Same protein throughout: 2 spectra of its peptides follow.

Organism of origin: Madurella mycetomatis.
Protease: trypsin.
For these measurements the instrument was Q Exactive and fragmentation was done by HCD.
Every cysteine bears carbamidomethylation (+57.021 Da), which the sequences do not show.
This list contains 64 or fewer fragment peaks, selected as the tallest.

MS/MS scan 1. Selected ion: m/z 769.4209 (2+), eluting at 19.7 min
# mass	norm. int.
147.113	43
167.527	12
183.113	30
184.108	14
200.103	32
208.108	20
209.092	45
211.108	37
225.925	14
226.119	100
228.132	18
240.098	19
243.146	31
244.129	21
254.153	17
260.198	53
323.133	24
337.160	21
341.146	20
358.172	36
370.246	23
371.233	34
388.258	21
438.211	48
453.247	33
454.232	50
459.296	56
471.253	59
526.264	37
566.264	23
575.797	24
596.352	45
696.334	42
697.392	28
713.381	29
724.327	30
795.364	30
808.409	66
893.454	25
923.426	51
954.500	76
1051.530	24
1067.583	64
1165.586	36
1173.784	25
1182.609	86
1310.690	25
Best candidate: LNKDLEQTHAQIK
ID confidence: secure, 99%
Also possible: none
Ion assignments:
| m/z | ion |
|---|---|
| 147.113 | y1 |
| 200.103 | int AQ |
| 211.108 | b2-NH3 |
| 228.132 | b2 |
| 243.146 | int NK |
| 244.129 | int KD |
| 260.198 | y2 |
| 337.160 | int HAQ |
| 358.172 | int NKD |
| 370.246 | y3-H2O |
| 371.233 | y3-NH3 |
| 388.258 | y3 |
| 438.211 | int QTHA |
| 453.247 | b4-H2O |
| 454.232 | b4-NH3 |
| 459.296 | y4 |
| 471.253 | b4 |
| 575.797 | b10 2+ |
| 596.352 | y5 |
| 697.392 | y6 |
| 713.381 | b6 |
| 954.500 | y8 |
| 1067.583 | y9 |
| 1165.586 | y10-NH3 |
| 1182.609 | y10 |
| 1310.690 | y11 |

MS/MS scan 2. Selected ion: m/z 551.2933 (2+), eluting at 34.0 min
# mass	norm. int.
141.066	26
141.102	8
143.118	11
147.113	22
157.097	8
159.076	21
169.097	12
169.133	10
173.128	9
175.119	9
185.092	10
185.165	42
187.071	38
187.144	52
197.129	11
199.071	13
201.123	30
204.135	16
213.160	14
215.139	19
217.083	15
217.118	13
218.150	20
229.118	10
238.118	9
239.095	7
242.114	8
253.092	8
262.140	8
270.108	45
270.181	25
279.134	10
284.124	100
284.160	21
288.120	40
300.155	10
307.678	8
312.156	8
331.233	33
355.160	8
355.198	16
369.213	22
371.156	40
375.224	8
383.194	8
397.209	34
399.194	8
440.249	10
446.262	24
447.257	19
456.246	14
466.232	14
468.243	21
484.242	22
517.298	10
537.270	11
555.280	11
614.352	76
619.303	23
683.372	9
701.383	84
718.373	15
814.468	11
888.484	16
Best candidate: ADTLSPADLAK
ID confidence: secure, 99%
Also possible: none
Ion assignments:
| m/z | ion |
|---|---|
| 147.113 | y1 |
| 159.076 | a2 |
| 187.071 | b2 |
| 201.123 | y2-NH3 |
| 218.150 | y2 |
| 270.108 | b3-H2O |
| 284.124 | int PAD |
| 288.120 | b3 |
| 300.155 | int ADL |
| 307.678 | y6 2+ |
| 331.233 | y3 |
| 369.213 | int LSPA |
| 371.156 | int SPAD |
| 383.194 | b4-H2O |
| 397.209 | int PADL |
| 446.262 | y4 |
| 468.243 | int PADLA |
| 517.298 | y5 |
| 614.352 | y6 |
| 683.372 | y7-H2O |
| 701.383 | y7 |
| 814.468 | y8 |

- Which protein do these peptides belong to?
  Septin spn4 (MMYC01_207861, A0A175VQ88).

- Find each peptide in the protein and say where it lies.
  ADTLSPADLAK (179-189), LNKDLEQTHAQIK (353-365).

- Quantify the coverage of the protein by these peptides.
  The coverage comes to 24 of 385 residues, or 6%.